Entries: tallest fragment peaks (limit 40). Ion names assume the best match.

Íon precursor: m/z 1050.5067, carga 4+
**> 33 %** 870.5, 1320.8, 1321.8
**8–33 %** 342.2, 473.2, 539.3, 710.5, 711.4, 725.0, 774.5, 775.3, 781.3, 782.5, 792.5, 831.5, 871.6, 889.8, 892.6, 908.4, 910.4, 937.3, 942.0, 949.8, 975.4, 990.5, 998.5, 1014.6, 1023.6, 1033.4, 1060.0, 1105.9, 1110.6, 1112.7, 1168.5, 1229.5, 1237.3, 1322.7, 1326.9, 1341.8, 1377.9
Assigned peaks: 710.5 y5 | 781.3 y6 | 910.4 y7 | 1023.6 y8 | 1110.6 y9 | 1320.8 y11 | 725.0 y12 2+ | 774.5 y13 2+ | 473.2 b4 | 1341.8 b12 | 990.5 b18 2+ | 1326.9 b24 2+ | 342.2 b3-NH3 | 908.4 b8-NH3 | 782.5 y6 iso1
Candidate: NPFNKPNIETGENHN(+0.98)GQSISNENDVKPISIEAPQFYR, tentative, 50%; alternatively NPFNKPNIETGEN(+0.98)HNGQSISNENDVKPISIEAPQFYR, doubtful, 10%; alternatively NPFNKPN(+0.98)IETGENHNGQSISNENDVKPISIEAPQFYR, doubtful, 10%; alternatively NPFNKPNIETGENHNGQ(+0.98)SISNENDVKPISIEAPQFYR, doubtful, 5%; alternatively another sequence or form, doubtful, 25%
Precursor neutral mass: 4197.998 Da

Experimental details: Source species: Saccharomyces cerevisiae. The study asks whether the histone H3K4 methyltransferase complex SET1C/COMPASS interacts with and methylates the SWI/SNF remodeler subunit Snf2 in vivo. GFP-tagged Snf2 was affinity-purified with GFP nanobodies from wild-type and set1 deletion yeast strains (three biological replicates each, plus untagged controls), and co-purifying proteins and modifications were identified by LC-MS/MS. Sample details: material: Snf2-GFP affinity purification; extract: GFP nanobody pull-down, in-gel trypsin digest. Digested with trypsin. The instrument in this experiment was Orbitrap Fusion. Low-resolution MS/MS; allow 0.5 m/z on fragment masses.